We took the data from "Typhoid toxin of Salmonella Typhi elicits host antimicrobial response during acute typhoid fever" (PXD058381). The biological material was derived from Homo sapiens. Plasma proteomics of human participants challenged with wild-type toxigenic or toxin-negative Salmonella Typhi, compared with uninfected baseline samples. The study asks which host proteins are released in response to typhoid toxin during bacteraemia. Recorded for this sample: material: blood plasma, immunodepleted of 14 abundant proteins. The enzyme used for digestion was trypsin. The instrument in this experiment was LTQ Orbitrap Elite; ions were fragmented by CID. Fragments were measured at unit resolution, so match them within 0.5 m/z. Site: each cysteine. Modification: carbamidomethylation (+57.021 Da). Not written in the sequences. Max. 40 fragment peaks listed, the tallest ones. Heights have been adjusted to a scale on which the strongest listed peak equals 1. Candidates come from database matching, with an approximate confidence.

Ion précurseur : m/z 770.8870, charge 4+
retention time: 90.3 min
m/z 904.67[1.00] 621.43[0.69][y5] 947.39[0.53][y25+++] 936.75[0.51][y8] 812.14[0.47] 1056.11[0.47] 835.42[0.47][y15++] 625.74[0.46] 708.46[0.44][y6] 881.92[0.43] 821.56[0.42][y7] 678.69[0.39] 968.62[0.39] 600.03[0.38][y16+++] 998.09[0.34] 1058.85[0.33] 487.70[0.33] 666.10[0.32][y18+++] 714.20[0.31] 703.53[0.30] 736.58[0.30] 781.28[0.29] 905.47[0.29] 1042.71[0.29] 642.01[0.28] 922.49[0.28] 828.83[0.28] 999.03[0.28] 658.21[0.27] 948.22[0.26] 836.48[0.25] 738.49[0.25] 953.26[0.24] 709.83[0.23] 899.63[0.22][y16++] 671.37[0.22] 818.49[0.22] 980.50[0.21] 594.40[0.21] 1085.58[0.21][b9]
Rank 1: LQETSNWLLSQ[Ammonia-loss]QQADGSFQDLSPVIHR
Est. probability: 20%
Other contenders: LQETSN[Ammonia-loss]WLLSQQQADGSFQDLSPVIHR [10%]; LQETSNWLLSQQ[Ammonia-loss]QADGSFQDLSPVIHR [5%]